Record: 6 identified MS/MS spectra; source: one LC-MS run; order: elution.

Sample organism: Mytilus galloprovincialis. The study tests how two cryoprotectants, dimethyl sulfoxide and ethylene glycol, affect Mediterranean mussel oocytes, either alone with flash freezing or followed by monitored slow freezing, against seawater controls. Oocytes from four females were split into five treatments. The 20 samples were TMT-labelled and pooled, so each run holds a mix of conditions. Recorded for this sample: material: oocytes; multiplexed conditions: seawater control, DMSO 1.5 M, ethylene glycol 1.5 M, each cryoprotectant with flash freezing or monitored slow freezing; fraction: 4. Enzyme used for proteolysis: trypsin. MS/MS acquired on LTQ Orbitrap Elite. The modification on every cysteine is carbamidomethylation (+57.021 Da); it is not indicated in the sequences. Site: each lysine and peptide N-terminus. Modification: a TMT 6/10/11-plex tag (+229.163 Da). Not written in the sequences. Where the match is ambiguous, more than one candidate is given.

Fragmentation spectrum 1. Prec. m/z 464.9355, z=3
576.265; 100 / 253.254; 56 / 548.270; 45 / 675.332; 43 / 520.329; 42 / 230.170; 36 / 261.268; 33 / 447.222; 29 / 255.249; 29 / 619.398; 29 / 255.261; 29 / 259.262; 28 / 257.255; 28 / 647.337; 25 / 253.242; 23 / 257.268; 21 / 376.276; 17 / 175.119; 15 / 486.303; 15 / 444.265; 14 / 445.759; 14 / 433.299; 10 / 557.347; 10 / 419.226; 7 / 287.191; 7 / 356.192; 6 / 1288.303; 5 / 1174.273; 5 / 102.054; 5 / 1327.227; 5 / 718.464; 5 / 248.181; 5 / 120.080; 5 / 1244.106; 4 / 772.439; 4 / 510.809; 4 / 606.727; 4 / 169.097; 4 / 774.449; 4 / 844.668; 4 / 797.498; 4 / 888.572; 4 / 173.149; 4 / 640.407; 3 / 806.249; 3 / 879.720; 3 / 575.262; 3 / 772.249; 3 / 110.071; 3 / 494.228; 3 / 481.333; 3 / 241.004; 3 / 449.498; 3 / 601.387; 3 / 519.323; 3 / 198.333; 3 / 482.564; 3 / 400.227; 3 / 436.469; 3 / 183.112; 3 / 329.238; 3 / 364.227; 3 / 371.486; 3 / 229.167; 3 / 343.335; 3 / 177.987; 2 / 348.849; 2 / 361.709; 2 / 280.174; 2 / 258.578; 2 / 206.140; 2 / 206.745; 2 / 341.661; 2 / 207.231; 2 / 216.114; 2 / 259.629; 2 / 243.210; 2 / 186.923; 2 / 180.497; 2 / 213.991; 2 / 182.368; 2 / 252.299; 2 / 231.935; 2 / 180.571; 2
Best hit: GCEVVVSGK
Chance of being right: 99%
Calculated mass: 1391.7848 Da; Protein: 40S ribosomal protein S3 (MGAL_10B073729, A0A8B6DCE2)
Peak assignments:
immonium E	102.054
tag ion	230.170
b1	287.191
y1	376.276
a2	419.226
y2	433.299
b2	447.222
y3	520.329
a3	548.270
b3	576.265
y4-H2O	601.387
y4	619.398
a4	647.337
b4	675.332
y5	718.464

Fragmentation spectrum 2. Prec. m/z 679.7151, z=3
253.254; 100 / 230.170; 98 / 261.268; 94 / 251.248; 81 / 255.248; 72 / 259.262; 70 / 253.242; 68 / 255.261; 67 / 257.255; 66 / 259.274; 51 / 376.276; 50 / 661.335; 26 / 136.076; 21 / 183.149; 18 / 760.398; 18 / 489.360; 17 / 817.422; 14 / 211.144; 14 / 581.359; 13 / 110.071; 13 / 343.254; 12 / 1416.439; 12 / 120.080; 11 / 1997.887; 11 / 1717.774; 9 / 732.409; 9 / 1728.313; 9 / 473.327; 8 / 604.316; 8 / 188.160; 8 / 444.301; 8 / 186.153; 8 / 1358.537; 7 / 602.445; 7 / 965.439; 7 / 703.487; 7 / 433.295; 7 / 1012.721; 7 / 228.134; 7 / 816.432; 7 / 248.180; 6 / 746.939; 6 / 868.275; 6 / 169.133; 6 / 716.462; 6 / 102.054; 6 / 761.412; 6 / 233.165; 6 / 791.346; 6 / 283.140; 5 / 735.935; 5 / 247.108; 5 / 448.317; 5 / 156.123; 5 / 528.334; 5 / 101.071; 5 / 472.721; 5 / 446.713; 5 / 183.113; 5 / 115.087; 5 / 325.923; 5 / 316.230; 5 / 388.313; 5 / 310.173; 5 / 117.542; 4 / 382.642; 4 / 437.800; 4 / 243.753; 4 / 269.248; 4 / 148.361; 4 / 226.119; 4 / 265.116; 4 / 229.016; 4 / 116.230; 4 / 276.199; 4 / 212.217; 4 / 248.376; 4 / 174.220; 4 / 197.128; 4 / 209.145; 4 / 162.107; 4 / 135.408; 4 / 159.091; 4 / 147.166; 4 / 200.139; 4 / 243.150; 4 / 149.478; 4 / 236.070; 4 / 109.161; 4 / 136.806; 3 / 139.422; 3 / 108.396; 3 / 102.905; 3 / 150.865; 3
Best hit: STGEGVGPQEYTLIK
Chance of being right: 90%
Calculated mass: 2036.1196 Da
Peak assignments:
immonium Q	101.071
immonium E	102.054
immonium Y	136.076
tag ion	230.170
y1	376.276
y2	489.360
y3	602.445
b4	604.316
b5	661.335
y4	703.487
a6	732.409
b6	760.398
b7	817.422

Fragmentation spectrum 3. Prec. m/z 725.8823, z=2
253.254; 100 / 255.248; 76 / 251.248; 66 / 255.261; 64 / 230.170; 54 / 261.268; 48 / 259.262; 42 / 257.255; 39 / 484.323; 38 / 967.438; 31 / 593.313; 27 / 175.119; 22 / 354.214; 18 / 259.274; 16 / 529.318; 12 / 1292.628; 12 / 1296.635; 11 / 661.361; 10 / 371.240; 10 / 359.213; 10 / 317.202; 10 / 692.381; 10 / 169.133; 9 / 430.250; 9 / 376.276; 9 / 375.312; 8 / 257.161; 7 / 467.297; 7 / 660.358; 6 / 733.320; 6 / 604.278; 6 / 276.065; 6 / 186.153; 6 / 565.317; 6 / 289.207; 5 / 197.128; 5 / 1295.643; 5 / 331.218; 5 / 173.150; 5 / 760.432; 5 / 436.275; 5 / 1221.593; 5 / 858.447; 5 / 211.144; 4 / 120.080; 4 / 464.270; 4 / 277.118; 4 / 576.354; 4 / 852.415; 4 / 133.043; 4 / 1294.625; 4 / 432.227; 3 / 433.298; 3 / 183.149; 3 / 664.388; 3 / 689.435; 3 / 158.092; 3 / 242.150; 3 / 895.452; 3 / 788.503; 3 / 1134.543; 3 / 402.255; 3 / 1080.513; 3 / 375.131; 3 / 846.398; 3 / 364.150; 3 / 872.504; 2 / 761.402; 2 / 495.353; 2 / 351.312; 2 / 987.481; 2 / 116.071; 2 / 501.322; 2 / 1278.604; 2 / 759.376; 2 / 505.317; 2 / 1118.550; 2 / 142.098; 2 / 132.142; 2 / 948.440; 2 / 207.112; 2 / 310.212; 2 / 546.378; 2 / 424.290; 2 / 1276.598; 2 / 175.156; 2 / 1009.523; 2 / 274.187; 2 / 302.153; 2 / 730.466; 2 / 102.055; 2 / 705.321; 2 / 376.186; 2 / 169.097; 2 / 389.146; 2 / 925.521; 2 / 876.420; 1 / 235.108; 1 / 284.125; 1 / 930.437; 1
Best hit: SFEVCDLPVR
Chance of being right: 99%
Calculated mass: 1449.7489 Da; Protein: Beta'-coat protein (MGAL_10B047961, A0A8B6CNW7)
Peak assignments:
immonium E	102.055
immonium F	120.080
immonium C(cam)	133.043
y1-NH3	158.092
y1	175.119
tag ion	230.170
y2-NH3	257.161
y2	274.187
a1	289.207
int(LPV)	310.212
b1	317.202
y3-NH3	354.214
y3	371.240
int(VCD)	375.131
int(FEV)	376.186
int(EVC)	389.146
a2	436.275
b2	464.270
y4-NH3	467.297
y4	484.323
a3	565.317
b3	593.313
a4	664.388
b4	692.381
y6	759.376
b5	852.415
y7	858.447
b6	967.438
b7	1080.513

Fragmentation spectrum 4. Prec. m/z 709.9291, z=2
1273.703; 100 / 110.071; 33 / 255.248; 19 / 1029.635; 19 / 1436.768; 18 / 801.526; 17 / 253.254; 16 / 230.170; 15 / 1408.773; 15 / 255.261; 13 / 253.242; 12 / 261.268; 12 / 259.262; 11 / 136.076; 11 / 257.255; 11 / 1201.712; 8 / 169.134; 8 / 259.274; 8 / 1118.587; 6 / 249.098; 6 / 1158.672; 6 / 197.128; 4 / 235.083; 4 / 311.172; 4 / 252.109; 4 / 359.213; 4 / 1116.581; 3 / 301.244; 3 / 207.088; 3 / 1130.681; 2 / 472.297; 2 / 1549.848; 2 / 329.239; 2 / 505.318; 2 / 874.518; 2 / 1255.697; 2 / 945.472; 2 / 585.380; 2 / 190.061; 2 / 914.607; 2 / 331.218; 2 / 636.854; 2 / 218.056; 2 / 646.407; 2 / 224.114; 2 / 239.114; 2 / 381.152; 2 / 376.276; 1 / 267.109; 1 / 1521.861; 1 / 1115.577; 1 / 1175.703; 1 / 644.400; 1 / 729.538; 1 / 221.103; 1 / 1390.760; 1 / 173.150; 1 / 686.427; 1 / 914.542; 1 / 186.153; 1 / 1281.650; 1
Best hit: ELLTLDEK
Chance of being right: 90%
Calculated mass: 1417.8434 Da; Protein: Small ribosomal subunit protein uS4 (MGAL_10B044863, A0A8B6H5I1)
Peak assignments:
tag ion	230.170
a1	331.218
b1	359.213
y1	376.276
b2	472.297
y2	505.318
b3	585.380
b4	686.427
b6	914.542

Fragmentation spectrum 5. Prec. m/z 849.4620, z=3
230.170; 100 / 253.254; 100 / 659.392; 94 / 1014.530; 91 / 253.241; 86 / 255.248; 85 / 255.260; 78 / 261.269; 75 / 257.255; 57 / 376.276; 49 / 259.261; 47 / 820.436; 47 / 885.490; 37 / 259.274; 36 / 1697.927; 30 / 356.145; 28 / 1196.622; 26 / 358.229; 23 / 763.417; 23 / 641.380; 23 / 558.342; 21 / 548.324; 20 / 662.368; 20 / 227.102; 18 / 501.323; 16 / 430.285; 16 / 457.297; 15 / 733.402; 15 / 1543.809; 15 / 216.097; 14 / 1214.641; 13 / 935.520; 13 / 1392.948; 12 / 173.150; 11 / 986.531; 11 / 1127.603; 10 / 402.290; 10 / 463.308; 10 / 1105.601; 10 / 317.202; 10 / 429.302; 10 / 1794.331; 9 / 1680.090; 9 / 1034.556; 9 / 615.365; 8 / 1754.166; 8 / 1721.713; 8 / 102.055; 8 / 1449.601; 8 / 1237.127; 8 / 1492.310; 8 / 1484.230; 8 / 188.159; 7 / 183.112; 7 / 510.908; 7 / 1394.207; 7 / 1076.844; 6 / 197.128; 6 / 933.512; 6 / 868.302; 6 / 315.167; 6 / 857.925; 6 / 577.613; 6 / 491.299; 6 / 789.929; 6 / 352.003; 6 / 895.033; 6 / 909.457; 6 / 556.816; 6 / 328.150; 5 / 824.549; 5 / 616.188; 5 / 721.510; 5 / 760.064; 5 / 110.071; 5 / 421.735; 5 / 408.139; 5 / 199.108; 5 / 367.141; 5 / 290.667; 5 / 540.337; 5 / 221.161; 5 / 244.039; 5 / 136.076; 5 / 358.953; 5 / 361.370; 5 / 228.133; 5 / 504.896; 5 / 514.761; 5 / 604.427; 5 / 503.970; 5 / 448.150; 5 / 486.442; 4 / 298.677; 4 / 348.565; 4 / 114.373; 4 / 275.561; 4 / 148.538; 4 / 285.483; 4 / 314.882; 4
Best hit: QVTTPEEISQVATISANGDK
Chance of being right: 99%
Calculated mass: 2545.3641 Da; Protein: Chaperonin GroEL (MGAL_10B065034, A0A8B6GSX9)
Peak assignments:
immonium E	102.055
tag ion	230.170
int(SQV)	315.167
int(TPE)	328.150
int(PEE)	356.145
b1	358.229
y1	376.276
a2	429.302
b2	457.297
y2	491.299
b3-H2O	540.337
y3	548.324
b3	558.342
b4-H2O	641.380
b4	659.392
y4	662.368
y5	733.402
y6	820.436
b6	885.490
y7	933.512
a7	986.531
b7	1014.530
y8	1034.556
y9	1105.601
b8	1127.603
b9-H2O	1196.622
b9	1214.641

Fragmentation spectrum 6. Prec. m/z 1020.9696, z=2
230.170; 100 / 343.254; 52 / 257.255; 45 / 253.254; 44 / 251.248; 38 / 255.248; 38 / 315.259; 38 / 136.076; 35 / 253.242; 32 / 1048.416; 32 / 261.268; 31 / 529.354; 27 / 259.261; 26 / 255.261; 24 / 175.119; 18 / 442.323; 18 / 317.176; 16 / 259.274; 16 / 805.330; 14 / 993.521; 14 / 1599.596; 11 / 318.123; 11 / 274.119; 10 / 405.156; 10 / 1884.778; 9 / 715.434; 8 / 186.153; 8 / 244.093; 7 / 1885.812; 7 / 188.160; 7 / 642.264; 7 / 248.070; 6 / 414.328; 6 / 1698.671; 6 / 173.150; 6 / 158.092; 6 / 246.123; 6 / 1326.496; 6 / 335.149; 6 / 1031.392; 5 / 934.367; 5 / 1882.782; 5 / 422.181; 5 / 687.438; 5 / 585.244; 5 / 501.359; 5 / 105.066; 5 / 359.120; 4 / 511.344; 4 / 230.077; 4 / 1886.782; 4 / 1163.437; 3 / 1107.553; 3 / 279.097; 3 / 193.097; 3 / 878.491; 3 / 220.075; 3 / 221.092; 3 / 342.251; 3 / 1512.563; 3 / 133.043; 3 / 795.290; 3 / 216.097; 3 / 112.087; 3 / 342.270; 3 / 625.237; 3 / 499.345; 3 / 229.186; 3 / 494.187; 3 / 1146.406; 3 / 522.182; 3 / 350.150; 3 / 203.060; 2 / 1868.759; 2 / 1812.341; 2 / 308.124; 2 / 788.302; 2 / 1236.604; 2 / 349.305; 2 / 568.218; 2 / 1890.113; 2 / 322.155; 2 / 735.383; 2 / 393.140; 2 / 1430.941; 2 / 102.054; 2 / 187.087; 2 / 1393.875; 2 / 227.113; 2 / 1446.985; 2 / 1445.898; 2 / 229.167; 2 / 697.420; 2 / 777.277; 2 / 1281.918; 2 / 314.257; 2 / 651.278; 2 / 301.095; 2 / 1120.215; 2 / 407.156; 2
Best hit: LVSWYDNEYGYSCR
Chance of being right: 99%
Calculated mass: 2039.9250 Da; Protein: Glyceraldehyde-3-phosphate dehydrogenase (MGAL_10B004219, A0A8B6DZ81)
Peak assignments:
immonium E	102.054
immonium R-NH3	112.087
immonium C(cam)	133.043
immonium Y	136.076
y1-NH3	158.092
y1	175.119
tag ion	230.170
int(GYS)	308.124
a1	315.259
y2-NH3	318.123
y2	335.149
b1	343.254
int(DNE)	359.120
int(YDN)	393.140
y3-NH3	405.156
int(NEY)	407.156
a2	414.328
y3	422.181
b2	442.323
a3	501.359
b3-H2O	511.344
int(YDNE)	522.182
b3	529.354
y4-NH3	568.218
y4	585.244
y5-NH3	625.237
y5	642.264
a4	687.438
b4-H2O	697.420
b4	715.434
y6-NH3	788.302
y6	805.330
b5	878.491
y7	934.367
b6	993.521
y8-NH3	1031.392
y8	1048.416
b7	1107.553
y9-NH3	1146.406
y9	1163.437
b8	1236.604
y10	1326.496
y11	1512.563
y12	1599.596
y13	1698.671